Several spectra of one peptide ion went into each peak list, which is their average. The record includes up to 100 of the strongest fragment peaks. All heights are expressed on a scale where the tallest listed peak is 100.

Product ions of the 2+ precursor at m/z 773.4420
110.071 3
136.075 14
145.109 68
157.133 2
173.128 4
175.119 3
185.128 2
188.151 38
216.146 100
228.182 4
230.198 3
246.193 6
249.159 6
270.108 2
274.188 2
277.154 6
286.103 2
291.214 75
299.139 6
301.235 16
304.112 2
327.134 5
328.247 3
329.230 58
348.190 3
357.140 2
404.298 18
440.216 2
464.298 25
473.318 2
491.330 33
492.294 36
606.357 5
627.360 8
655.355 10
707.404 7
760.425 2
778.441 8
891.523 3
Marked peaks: 291.214 (y1), 404.298 (y2), 491.330 (y3), 606.357 (y4), 707.404 (y5), 778.441 (y6), 891.523 (y7), 216.146 (b1), 329.230 (b2), 492.294 (b3), 655.355 (b4), 274.188 (y1-NH3), 473.318 (y3-H2O), 760.425 (y6-H2O), 188.151 (a1), 301.235 (a2), 464.298 (a3), 627.360 (a4), 157.133 (int LA-CO), 185.128 (int LA), 249.159 (int IY-CO), 277.154 (int IY), 286.103 (int TDS-H2O), 299.139 (int YY-CO), 304.112 (int TDS), 327.134 (int YY), 348.190 (int YLA), 440.216 (int IYY), 136.075 (imm Y), 145.109 (intact tag)
Candidate sequences:
- (itraq4)-AIYYLATDSLK(itraq4) - confident, 99%
Modifications: an iTRAQ 4-plex tag on the N-terminus and an iTRAQ 4-plex tag on K11
Monoisotopic mass: 1544.8694 Da
Bonds covered: 10 of 10
From protein: Heat shock protein 90-5, chloroplastic (HSP90-5, Q9SIF2)
Protein's organism: Arabidopsis thaliana

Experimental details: Source species: Arabidopsis thaliana. Fragmentation technique: HCD.